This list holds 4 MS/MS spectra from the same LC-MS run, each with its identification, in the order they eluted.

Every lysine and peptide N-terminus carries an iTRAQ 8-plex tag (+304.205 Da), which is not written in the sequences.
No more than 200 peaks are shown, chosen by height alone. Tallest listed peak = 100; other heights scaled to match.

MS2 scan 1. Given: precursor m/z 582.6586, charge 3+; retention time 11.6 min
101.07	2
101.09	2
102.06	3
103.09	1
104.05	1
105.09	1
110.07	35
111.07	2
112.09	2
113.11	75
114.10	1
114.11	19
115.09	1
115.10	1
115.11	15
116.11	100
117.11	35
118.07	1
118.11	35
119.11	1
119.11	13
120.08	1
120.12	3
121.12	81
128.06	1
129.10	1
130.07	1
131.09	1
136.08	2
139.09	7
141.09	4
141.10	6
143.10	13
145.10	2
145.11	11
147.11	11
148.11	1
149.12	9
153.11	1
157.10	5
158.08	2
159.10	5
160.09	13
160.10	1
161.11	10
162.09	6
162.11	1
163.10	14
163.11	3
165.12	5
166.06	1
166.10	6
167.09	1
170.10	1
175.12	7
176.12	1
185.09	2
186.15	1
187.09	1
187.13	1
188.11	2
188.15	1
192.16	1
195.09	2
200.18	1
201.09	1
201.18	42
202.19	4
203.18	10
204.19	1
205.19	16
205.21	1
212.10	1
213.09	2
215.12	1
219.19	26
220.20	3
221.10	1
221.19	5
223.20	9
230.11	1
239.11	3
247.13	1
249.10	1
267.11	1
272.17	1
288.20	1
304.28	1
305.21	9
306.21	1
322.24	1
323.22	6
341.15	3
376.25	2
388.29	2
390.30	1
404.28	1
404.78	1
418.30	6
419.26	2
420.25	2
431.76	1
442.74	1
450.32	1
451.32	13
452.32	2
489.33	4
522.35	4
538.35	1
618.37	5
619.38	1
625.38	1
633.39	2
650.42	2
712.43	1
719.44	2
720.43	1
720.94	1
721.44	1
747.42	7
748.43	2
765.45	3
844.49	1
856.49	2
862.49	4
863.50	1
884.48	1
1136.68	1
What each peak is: 451.32 y1 +K, 522.35 y2 +A, 765.45 y4 +DQ, 862.49 y5 +P, 431.76 y5²⁺, 418.30 b1 +L, 489.33 b2 +A, 618.37 b3 +E, 747.42 b4 +E, 884.48 b5 +H, 442.74 b5²⁺, 633.39 y3-NH3, 844.49 y5-H2O, 390.30 a1, 101.07 Q immonium, 102.06 E immonium, 110.07 H immonium, 305.21 intact tag, 113.11 reporter ion, 114.11 reporter ion, 115.11 reporter ion, 116.11 reporter ion, 117.11 reporter ion, 118.11 reporter ion, 119.11 reporter ion, 119.11 reporter ion, 120.12 reporter ion, 121.12 reporter ion, 111.07 H immonium iso1, 306.21 intact tag iso1, 452.32 y1 iso1, 619.38 b3 iso1, 863.50 y5 iso1
First choice: LAEEHPDQAK [almost certain]
Bond coverage: 8 of 9

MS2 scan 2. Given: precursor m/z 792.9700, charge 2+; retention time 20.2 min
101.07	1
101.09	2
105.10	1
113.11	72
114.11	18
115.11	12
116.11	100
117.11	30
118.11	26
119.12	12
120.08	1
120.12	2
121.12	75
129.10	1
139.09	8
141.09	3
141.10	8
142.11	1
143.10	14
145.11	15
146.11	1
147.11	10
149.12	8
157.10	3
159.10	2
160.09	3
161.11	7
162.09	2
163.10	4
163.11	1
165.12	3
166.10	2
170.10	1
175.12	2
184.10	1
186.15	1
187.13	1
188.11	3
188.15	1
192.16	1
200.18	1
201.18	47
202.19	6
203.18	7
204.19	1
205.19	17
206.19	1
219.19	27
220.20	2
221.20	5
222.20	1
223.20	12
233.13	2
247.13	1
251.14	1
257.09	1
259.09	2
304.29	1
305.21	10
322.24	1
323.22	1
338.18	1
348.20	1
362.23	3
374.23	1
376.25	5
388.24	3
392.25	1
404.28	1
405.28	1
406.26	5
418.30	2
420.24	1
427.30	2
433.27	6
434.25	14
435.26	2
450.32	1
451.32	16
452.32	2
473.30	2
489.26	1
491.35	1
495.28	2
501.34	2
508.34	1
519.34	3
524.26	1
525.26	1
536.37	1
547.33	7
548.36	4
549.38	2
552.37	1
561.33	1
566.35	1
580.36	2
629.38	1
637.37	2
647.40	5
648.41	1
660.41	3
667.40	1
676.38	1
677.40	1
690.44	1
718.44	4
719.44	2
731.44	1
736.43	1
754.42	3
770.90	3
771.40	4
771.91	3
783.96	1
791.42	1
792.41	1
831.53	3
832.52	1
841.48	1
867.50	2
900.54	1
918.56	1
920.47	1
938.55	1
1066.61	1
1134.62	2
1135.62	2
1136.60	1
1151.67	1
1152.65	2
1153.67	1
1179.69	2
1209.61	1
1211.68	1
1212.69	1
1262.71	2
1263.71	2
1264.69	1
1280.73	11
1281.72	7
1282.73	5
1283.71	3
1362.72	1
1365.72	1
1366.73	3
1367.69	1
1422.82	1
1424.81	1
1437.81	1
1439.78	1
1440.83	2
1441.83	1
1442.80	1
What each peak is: 451.32 y1 +K, 580.36 y2 +E, 667.40 y3 +S, 754.42 y4 +S, 867.50 y5 +L, 434.25 y5²⁺, 938.55 y6 +A, 1066.61 y7 +Q, 1179.69 y8 +L, 406.26 b1 +T, 519.34 b2 +L, 647.40 b3 +Q, 718.44 b4 +A, 831.53 b5 +L, 918.56 b6 +S, 1134.62 b8 +SE, 501.34 b2-H2O, 629.38 b3-H2O, 900.54 b6-H2O, 491.35 a2, 783.96 parent-H2O²⁺, 101.07 Q immonium, 305.21 intact tag, 113.11 reporter ion, 114.11 reporter ion, 115.11 reporter ion, 116.11 reporter ion, 117.11 reporter ion, 118.11 reporter ion, 119.12 reporter ion, 120.12 reporter ion, 121.12 reporter ion, 452.32 y1 iso1, 648.41 b3 iso1, 719.44 b4 iso1, 1135.62 b8 iso1
First choice: TLQALSSEK [almost certain]
Bond coverage: 8 of 8

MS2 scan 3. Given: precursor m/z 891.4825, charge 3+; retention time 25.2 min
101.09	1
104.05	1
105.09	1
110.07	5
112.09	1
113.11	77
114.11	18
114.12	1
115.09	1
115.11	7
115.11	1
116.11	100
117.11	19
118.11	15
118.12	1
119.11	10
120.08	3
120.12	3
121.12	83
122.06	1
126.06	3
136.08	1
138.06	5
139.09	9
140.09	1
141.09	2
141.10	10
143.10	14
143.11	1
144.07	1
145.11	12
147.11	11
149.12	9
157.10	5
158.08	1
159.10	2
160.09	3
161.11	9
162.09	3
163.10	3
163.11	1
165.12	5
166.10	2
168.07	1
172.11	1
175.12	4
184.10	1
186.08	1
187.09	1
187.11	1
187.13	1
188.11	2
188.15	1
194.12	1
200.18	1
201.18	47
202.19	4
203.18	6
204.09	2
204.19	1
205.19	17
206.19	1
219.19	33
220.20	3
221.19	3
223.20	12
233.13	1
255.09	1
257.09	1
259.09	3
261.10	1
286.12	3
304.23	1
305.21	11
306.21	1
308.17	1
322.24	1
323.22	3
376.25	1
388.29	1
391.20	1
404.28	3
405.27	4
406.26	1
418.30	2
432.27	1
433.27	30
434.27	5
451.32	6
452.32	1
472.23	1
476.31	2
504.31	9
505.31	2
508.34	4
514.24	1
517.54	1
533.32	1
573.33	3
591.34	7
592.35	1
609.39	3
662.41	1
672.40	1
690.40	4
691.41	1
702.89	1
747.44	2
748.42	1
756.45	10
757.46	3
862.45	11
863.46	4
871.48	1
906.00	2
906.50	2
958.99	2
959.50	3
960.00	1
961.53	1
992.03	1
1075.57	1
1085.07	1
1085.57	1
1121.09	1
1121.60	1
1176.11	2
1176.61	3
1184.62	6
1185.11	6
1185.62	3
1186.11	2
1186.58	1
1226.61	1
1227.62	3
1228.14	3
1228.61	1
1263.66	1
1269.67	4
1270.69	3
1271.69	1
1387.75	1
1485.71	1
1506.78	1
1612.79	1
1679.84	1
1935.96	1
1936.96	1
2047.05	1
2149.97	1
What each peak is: 451.32 y1 +K, 508.34 y2 +G, 609.39 y3 +T, 756.45 y4 +F, 871.48 y5 +D, 1269.67 y9, 906.00 y14²⁺, 992.03 y16²⁺ +GD, 1085.07 y18²⁺ +SV, 433.27 b1 +Q, 504.31 b2 +A, 591.34 b3 +S, 690.40 b4 +V, 747.44 b5 +G, 862.45 b6 +D, 961.53 b7 +V, 1075.57 b8 +N, 958.99 b16²⁺, 573.33 b3-H2O, 672.40 b4-H2O, 2047.05 b17-NH3, 405.27 a1, 476.31 a2, 662.41 a4, 286.12 int. PGM, 514.24 int. PGMLD, 104.05 M immonium, 112.09 R-NH3 immonium, 305.21 intact tag, 113.11 reporter ion, 114.11 reporter ion, 114.12 reporter ion, 115.11 reporter ion, 115.11 reporter ion, 116.11 reporter ion, 117.11 reporter ion, 118.11 reporter ion, 118.12 reporter ion, 119.11 reporter ion, 120.12 reporter ion, 121.12 reporter ion, 306.21 intact tag iso1, 434.27 b1 iso1, 505.31 b2 iso1, 592.35 b3 iso1, 691.41 b4 iso1, 757.46 y4 iso1, 863.46 b6 iso1, 906.50 y14²⁺ iso1, 959.50 b16²⁺ iso1, 960.00 b16²⁺ iso2, 1085.57 y18²⁺ iso1
First choice: QASVGDVNTARPGMLDFTGK [almost certain]
Bond coverage: 14 of 19

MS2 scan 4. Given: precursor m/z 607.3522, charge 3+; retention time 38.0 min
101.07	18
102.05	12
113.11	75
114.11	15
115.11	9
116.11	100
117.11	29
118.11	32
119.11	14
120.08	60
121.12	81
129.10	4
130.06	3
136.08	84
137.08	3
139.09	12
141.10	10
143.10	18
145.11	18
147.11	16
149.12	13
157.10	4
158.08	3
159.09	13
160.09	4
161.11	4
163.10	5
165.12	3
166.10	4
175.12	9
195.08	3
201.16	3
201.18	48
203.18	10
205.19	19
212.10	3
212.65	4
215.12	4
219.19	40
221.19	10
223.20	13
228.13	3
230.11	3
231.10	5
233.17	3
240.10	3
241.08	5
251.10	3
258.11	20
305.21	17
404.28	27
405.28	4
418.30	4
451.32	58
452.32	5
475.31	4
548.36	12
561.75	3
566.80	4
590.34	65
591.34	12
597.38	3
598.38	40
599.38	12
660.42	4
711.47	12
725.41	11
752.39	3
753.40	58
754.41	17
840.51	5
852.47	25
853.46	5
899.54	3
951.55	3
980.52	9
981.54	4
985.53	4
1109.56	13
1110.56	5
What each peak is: 451.32 y1 +K, 598.38 y2 +F, 711.47 y3 +L, 840.51 y4 +E, 404.28 b1 +V, 475.31 b2 +A, 590.34 b3 +D, 753.40 b4 +Y, 852.47 b5 +V, 980.52 b6 +Q, 1109.56 b7 +E, 725.41 a4, 228.13 int. VQ, 230.11 int. QE-CO, 240.10 int. QE-H2O, 258.11 int. QE, 101.07 Q immonium, 102.05 E immonium, 136.08 Y immonium, 305.21 intact tag, 113.11 reporter ion, 114.11 reporter ion, 115.11 reporter ion, 116.11 reporter ion, 117.11 reporter ion, 118.11 reporter ion, 119.11 reporter ion, 121.12 reporter ion, 137.08 Y immonium iso1, 405.28 b1 iso1, 452.32 y1 iso1, 591.34 b3 iso1, 599.38 y2 iso1, 754.41 b4 iso1, 1110.56 b7 iso1
First choice: VADYVQELFK [almost certain]
Bond coverage: 9 of 9; Protein: Zgc:152830 (A0A3Q1FQX3)

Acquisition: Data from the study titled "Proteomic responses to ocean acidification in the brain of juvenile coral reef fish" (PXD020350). The sample was obtained from Acanthochromis polyacanthus. Sample conditions: material: whole brain; time: juvenile, 5 weeks old; extract: protein, tryptic peptides, SCX fractionated; mixed channels: control and elevated CO2 (short-term, long-term, inter-generational) for sensitive and tolerant parental phenotypes. The proteins underwent trypsin digestion. The instrument in this experiment was Q Exactive HF.